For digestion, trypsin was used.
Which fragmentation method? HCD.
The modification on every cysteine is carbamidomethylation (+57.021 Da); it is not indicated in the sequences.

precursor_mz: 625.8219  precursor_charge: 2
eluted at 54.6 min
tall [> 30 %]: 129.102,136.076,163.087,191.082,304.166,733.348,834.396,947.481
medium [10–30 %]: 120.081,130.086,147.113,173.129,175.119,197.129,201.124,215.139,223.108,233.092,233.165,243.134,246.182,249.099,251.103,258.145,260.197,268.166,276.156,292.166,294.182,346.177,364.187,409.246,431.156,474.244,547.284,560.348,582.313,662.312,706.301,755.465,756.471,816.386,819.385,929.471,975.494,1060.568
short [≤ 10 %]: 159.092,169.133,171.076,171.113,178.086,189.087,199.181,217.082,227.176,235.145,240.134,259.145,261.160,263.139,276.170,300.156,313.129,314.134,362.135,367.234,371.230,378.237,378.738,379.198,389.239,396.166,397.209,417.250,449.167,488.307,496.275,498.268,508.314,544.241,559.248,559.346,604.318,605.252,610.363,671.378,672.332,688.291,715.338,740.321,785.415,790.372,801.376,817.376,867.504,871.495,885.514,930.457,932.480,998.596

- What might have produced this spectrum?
  [+43.0058]-FILTADRDEK (confidence 99%)

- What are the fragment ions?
  * 947.481 = y8
* 191.082 = b1
* 834.396 = y7
* 163.087 = a1
* 304.166 = b2
* 129.102 = y1-H2O
* 733.348 = y6
* 215.139 = int LT
* 147.113 = y1
* 929.471 = y8-H2O
* 120.081 = imm F
* 1060.568 = y9
* 547.284 = y4
* 258.145 = y2-H2O
* 662.312 = y5
* 816.386 = y7-H2O
* 474.244 = y8++
* 975.494 = b8
* 276.156 = y2
* 130.086 = y1-NH3
* 197.129 = int LT-H2O
* 930.457 = y8-NH3
* 199.181 = int IL-CO
* 817.376 = y7-NH3
* 276.170 = a2
* 417.250 = b3
* 715.338 = y6-H2O
* 227.176 = int IL

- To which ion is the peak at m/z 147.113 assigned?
  The annotation at m/z 147.113 is y1, which stands for the last residue (K), charge 1+.

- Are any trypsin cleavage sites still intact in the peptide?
  The chain stayed uncut after R7, which makes 1.

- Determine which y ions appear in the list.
  y1, y2, y4, y5, y6, y7, y8 and y9.

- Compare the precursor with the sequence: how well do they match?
  m/z (calc) = 625.8224; error = -0.8 ppm.